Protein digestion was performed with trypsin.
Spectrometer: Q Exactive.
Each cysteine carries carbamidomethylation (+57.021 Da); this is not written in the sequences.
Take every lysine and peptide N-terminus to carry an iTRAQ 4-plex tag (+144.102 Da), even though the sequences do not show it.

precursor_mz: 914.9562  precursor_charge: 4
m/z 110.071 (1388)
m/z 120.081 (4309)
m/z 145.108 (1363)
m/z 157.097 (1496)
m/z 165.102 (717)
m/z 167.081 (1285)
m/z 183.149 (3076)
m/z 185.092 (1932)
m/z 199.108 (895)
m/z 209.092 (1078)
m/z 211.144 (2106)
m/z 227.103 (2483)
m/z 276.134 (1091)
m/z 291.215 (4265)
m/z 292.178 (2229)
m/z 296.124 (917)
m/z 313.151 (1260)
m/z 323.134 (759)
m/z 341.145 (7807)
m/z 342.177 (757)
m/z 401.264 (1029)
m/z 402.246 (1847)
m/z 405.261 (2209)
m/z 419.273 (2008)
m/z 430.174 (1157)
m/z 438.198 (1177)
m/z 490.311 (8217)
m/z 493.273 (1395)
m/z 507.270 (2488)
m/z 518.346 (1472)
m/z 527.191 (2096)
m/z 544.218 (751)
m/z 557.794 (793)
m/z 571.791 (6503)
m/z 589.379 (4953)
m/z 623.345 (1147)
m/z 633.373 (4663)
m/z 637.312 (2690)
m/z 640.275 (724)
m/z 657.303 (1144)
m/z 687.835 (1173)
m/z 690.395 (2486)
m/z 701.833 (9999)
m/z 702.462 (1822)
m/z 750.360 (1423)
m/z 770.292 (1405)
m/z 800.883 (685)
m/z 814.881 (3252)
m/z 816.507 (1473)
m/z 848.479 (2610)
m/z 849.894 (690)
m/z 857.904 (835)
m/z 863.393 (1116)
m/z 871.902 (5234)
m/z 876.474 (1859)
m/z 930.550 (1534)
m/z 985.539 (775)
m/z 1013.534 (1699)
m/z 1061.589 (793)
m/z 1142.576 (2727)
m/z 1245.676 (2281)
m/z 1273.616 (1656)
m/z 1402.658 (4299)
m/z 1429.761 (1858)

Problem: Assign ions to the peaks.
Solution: imm(H) at 110.071 | imm(F) at 120.081 | intact tag at 145.108 | int PS-CO at 157.097 | int PS-H2O at 167.081 | int PL-CO at 183.149 | int PS at 185.092 | int EP-CO at 199.108 | int EP-H2O at 209.092 | int PL at 211.144 | int EP at 227.103 | int FQ at 276.134 | y1 at 291.215 | b1 at 292.178 | int QPS at 313.151 | int PEN-H2O at 323.134 | int PEN at 341.145 | int NNL at 342.177 | y2-H2O at 401.264 | y2-NH3 at 402.246 | b2 at 405.261 | y2 at 419.273 | int PSMN at 430.174 | int PENP at 438.198 | y3 at 490.311 | b7++ at 507.270 | b3 at 518.346 | int HEME at 527.191 | int PSMNN at 544.218 | b8++ at 571.791 | y4 at 589.379 | y10++ at 623.345 | b4 at 633.373 | b9++ at 637.312 | int PSMNNL at 657.303 | b5 at 690.395 | b10++ at 701.833 | y5 at 702.462 | b11++ at 750.360 | b12++ at 814.881 | y6 at 816.507 | a6 at 848.479 | b13-NH3++ at 863.393 | b13++ at 871.902 | b6 at 876.474 | y7 at 930.550 | a7 at 985.539 | b7 at 1013.534 | y8 at 1061.589 | b8 at 1142.576 | y10 at 1245.676 | b9 at 1273.616 | b10 at 1402.658 | y12 at 1429.761

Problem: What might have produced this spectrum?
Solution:
#1 FILDGWHEMEPENPLFQPSPSMNNLVAQK - 0.99

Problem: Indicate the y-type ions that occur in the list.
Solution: y1, y2, y3, y4, y5, y6, y7, y8, y10 and y12.